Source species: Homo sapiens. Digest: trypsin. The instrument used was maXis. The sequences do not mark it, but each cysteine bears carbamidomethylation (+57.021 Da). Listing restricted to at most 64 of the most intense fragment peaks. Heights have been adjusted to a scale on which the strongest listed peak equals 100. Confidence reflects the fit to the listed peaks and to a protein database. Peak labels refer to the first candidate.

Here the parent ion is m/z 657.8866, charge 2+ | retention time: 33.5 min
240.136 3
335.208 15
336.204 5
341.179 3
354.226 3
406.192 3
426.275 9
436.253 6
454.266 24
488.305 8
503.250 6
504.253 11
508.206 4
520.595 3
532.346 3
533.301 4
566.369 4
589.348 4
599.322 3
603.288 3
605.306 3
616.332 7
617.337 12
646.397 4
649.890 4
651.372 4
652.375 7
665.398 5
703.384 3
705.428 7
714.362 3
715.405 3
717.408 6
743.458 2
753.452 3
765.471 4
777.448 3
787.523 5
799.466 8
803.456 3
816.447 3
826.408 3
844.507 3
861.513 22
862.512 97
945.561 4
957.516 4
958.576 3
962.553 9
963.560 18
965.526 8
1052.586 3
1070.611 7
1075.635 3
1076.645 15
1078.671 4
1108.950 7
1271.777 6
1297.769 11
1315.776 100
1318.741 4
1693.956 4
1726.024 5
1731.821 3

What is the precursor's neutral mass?
1313.759 Da = 2 × (m/z − 1.00728).

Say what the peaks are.
488.305  y4
651.372  y5
861.513  y7
962.553  y8
1075.635  y9
240.136  b2
454.266  b4
335.208  b3-H2O
436.253  b4-H2O
533.301  b5-H2O
646.397  b6-H2O
1052.586  b9-NH3

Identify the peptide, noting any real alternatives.
(-17.03)-QKLTPLYELVK [0.99]

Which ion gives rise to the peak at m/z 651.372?
m/z 651.372 corresponds to y5, i.e. the last 5 residues (YELVK), charge 1+.